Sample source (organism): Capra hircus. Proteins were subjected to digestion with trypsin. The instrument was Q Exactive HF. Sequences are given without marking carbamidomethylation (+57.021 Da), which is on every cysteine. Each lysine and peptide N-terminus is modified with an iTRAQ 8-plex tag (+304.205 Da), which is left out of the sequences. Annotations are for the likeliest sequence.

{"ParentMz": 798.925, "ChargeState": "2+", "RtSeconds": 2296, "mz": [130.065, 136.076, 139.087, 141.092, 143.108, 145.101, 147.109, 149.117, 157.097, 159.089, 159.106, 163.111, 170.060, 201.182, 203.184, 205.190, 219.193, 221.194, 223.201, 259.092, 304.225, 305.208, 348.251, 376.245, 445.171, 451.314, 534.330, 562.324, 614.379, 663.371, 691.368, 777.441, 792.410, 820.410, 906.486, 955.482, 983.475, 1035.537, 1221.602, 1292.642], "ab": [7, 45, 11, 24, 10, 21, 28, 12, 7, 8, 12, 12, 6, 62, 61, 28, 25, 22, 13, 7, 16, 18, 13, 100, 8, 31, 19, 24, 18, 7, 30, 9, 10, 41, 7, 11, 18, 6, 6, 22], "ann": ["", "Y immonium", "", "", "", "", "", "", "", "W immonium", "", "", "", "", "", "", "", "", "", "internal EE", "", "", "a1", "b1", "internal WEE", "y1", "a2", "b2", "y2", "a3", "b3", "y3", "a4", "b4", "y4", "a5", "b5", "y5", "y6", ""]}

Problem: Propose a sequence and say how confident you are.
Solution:
1) AWEEYYK	very strong